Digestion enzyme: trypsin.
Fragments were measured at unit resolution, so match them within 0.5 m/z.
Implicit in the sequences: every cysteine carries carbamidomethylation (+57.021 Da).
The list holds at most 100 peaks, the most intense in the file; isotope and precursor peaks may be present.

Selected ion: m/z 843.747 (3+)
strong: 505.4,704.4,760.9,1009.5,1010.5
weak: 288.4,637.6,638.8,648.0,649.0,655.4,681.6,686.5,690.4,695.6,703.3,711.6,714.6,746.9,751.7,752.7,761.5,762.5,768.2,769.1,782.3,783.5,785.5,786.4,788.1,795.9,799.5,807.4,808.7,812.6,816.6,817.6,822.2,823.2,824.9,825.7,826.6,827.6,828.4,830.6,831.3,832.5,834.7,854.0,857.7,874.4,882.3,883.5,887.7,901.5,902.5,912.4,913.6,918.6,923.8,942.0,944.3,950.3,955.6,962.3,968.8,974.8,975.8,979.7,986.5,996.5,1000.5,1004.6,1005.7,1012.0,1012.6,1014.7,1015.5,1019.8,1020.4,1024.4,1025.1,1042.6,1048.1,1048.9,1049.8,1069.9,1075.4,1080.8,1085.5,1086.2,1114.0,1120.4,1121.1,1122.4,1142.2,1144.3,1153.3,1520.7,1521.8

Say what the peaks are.
y(8)²⁺ = 505.4; b(10)²⁺ = 648.0; b(11)-H2O²⁺ = 695.6; b(11)²⁺ = 704.4; b(12)²⁺ = 760.9; y(6) = 783.5; y(7) = 912.4; y(7) M+1 = 913.6; y(15)²⁺ = 942.0; b(15)²⁺ = 955.6; y(8) = 1009.5; y(8) M+1 = 1010.5; b(16)²⁺ = 1012.0; b(12) = 1520.7; b(12) M+1 = 1521.8

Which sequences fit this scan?
RVFIMDNCEELIPEYLNFAR
Posterior probability: 0.99

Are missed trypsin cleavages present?
1, namely after R1.

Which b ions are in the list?
b10, b11, b12, b15 and b16.

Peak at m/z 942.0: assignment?
For m/z 942.0, the assignment is y(15)²⁺: the last 15 residues (DNCEELIPEYLNFAR), charge 2+.

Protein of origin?
Histidine kinase/HSP90-like ATPase domain-containing protein (A0A8W8HTP1), residues 379 to 398 (other genes whose proteins hold it: 7).